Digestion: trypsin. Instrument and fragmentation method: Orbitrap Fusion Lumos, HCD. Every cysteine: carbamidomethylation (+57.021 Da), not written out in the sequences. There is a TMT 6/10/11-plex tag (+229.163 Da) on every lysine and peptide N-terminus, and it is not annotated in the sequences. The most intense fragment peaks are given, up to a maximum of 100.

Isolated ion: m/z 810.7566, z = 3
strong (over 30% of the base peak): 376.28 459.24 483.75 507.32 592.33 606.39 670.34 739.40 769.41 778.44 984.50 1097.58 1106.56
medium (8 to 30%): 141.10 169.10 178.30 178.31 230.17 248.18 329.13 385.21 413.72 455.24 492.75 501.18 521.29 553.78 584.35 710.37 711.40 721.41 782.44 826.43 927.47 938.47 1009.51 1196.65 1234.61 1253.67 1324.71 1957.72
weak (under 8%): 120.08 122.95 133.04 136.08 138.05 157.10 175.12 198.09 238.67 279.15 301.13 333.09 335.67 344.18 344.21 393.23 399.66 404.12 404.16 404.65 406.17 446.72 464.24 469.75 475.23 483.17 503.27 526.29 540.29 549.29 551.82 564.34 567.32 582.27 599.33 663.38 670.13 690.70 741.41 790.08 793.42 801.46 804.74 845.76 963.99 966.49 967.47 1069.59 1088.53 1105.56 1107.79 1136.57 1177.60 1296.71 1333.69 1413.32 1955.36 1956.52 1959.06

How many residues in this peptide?
Its length is 20 residues.

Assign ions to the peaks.
y1 (376.28); y2 (507.32); y3 (606.39); y4 (721.41); y5 (778.44); y6 (938.47); y7 (1009.51); y8 (1106.56); y8^2 (553.78); y9 (1177.60); y10 (1234.61); y11 (1333.69); b1 (344.21); b2 (459.24); b4 (670.34); b5 (769.41); b6 (826.43); b7 (927.47); b8 (984.50); b9 (1097.58); b10 (1196.65); b11 (1253.67); b12 (1324.71); b8-18 (966.49); b8-17 (967.47); a5 (741.41); a9 (1069.59); a12 (1296.71); internal AP-28 (141.10); internal VG (157.10); internal AP (169.10); internal PAC (329.13); internal CGD (333.09); internal ACGD (404.12); internal PACGD (501.18); C(cam) immonium (133.04); tag ion (230.17)

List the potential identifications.
NDPNVGTGLVGAPACGDVMK
ID confidence: near certain, 99%